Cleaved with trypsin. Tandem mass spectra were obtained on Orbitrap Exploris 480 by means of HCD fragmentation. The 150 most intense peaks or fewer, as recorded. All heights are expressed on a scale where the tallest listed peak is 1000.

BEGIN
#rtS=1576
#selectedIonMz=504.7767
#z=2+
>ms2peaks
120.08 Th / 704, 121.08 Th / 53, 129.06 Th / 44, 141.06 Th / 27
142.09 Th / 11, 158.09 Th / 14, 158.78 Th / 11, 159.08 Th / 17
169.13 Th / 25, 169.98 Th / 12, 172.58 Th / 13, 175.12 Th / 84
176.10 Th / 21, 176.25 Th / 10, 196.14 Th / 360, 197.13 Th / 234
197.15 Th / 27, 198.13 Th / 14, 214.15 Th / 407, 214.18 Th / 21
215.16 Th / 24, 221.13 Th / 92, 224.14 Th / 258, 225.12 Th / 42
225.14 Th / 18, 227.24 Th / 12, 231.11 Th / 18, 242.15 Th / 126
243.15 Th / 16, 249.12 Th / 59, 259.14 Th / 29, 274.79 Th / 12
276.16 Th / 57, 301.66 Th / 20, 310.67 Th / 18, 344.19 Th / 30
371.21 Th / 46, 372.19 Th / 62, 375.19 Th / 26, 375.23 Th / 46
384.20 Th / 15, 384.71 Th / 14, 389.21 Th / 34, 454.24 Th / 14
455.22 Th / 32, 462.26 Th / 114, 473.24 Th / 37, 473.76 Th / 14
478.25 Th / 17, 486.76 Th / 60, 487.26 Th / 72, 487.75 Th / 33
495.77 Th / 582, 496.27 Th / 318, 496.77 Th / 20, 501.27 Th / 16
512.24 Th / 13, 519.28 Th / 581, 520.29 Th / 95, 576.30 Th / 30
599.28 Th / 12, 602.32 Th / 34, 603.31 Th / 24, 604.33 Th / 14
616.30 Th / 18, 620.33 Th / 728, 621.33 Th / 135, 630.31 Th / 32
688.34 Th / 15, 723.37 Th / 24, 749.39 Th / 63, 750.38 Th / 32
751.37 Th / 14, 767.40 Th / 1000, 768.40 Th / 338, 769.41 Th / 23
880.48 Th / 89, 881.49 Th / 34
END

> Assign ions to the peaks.
120.08 F immonium, 121.08 F immonium iso1, 141.06 int(TG-18), 158.09 y1-17, 159.08 int(TG), 175.12 y1, 214.15 a2, 215.16 a2 iso1, 221.13 int(FT-28), 224.14 b2-18, 225.12 b2-17, 231.11 int(FT-18), 242.15 b2, 243.15 b2 iso1, 249.12 int(FT), 259.14 y2-17, 276.16 y2, 301.66 y6-18^2+, 310.67 y6^2+, 371.21 b3-18, 372.19 b3-17, 375.23 y3, 384.20 y7^2+, 384.71 y7^2+ iso1, 389.21 b3, 462.26 y4, 473.24 b4-17, 495.77 prec-18^2+, 496.27 prec-18^2+ iso1, 496.77 prec-18^2+ iso2, 501.27 y5-18, 519.28 y5, 520.29 y5 iso1, 602.32 y6-18, 603.31 y6-17, 616.30 b6-18, 620.33 y6, 621.33 y6 iso1, 749.39 y7-18, 767.40 y7, 768.40 y7 iso1, 880.48 y8, 881.49 y8 iso1

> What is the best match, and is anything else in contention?
QLFTGSVTR (prob. 0.99)

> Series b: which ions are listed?
b2 and b3.

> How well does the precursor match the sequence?
The calculated m/z is 504.7773, so the error is -1.1 ppm.

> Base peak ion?
m/z 767.40: y7, the last 7 residues (FTGSVTR), charge 1+.

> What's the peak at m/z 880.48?
At m/z 880.48 the ion is y8, which denotes the last 8 residues (LFTGSVTR), charge 1+.